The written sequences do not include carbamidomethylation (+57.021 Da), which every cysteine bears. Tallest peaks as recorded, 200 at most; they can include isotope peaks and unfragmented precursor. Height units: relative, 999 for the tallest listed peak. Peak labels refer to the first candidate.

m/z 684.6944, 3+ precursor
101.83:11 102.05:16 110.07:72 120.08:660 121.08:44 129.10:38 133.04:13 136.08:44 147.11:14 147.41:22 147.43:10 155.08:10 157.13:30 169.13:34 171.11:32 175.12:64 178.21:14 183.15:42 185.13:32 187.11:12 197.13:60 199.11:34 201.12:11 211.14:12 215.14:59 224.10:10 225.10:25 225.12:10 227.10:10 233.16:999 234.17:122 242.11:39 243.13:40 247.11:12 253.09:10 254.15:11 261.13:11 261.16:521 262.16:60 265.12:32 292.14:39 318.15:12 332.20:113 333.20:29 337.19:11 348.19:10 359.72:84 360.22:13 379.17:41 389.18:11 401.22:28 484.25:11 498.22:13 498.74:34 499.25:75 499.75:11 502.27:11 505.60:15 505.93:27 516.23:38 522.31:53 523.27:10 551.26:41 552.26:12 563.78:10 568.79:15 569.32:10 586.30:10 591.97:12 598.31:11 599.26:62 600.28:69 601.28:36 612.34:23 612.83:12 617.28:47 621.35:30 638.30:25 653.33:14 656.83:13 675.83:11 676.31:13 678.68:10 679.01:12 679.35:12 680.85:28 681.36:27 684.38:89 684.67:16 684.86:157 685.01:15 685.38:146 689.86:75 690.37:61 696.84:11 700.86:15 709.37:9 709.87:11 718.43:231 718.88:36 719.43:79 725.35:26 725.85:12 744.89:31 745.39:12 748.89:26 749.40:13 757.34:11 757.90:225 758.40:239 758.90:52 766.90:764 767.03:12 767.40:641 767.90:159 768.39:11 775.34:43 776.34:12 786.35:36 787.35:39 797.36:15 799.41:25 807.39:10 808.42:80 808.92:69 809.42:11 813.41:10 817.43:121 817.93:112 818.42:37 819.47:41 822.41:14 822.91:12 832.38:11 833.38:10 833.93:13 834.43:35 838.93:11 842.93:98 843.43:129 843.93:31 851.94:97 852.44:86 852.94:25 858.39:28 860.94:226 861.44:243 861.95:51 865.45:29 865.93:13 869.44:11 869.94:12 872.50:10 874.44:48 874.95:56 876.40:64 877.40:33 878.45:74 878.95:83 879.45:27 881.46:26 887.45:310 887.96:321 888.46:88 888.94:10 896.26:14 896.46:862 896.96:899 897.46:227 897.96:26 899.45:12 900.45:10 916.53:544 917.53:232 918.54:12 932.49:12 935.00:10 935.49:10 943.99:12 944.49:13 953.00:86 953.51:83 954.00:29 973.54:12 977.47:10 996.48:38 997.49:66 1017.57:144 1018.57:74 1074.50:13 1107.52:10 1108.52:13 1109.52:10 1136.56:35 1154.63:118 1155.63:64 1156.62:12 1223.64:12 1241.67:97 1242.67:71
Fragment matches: 175.12: y1+, 522.31: y4+, 718.43: y6+, 359.72: y6++, 819.47: y7+, 916.53: y8+, 1017.57: y9+, 1154.63: y10+, 1241.67: y11+, 689.86: y12++, 766.90: y14++, 817.43: y15++, 860.94: y16++, 896.46: y17++, 953.00: y18++, 261.16: b2+, 332.20: b3+, 680.85: y12-H2O++, 709.37: y13-H2O++, 757.90: y14-H2O++, 808.42: y15-H2O++, 851.94: y16-H2O++, 887.45: y17-H2O++, 943.99: y18-H2O++, 401.22: b4-H2O+, 502.27: b5-H2O+, 233.16: a2+, 155.08: PG internal, 157.13: LA-CO internal, 169.13: PV-CO internal, 171.11: TP-CO internal, 185.13: LA internal, 187.11: VS internal, 197.13: PV internal, 199.11: TP internal, 201.12: SL internal, 225.10: HS internal, 292.14: PGH internal, 348.19: SLF internal, 379.17: PGHS internal, 516.23: PGHSH internal, 617.28: PGHSHT internal, 110.07: imm(H), 120.08: imm(F), 121.08: imm(F) isotope, 234.17: a2+ isotope, 262.16: b2+ isotope, 333.20: b3+ isotope, 360.22: y6++ isotope, 681.36: y12-H2O++ isotope, 690.37: y12++ isotope, 709.87: y13-H2O++ isotope, 719.43: y6+ isotope, 758.40: y14-H2O++ isotope, 758.90: y14-H2O++ 2nd isotope, 767.40: y14++ isotope, 767.90: y14++ 2nd isotope, 808.92: y15-H2O++ isotope, 809.42: y15-H2O++ 2nd isotope, 817.93: y15++ isotope, 818.42: y15++ 2nd isotope, 852.44: y16-H2O++ isotope, 852.94: y16-H2O++ 2nd isotope, 861.44: y16++ isotope, 861.95: y16++ 2nd isotope, 887.96: y17-H2O++ isotope, 888.46: y17-H2O++ 2nd isotope, 888.94: y17-H2O++ 3rd isotope, 896.96: y17++ isotope, 897.46: y17++ 2nd isotope, 897.96: y17++ 3rd isotope, 917.53: y8+ isotope, 918.54: y8+ 2nd isotope, 944.49: y18-H2O++ isotope, 953.51: y18++ isotope, 954.00: y18++ 2nd isotope, 1018.57: y9+ isotope, 1155.63: y10+ isotope, 1242.67: y11+ isotope
Interpretation: FLASTPGHSHTPTPVSLFR, 99%
Modifications: none; Elemental formula: C94H142N26O26; Calculated mass: 2051.0589 Da; Bonds covered: 14 of 18; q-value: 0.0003; Measured neutral mass: 2051.061 Da; Residues the ladder does not order: P6-G7, P14-V15, S16-F18

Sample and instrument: Sample details: run type: standard; material: synthetic tryptic peptide pool. The peptide ions were fragmented by HCD; the mass spectrometer was Orbitrap Fusion ETD. The sample consists of synthetic peptides.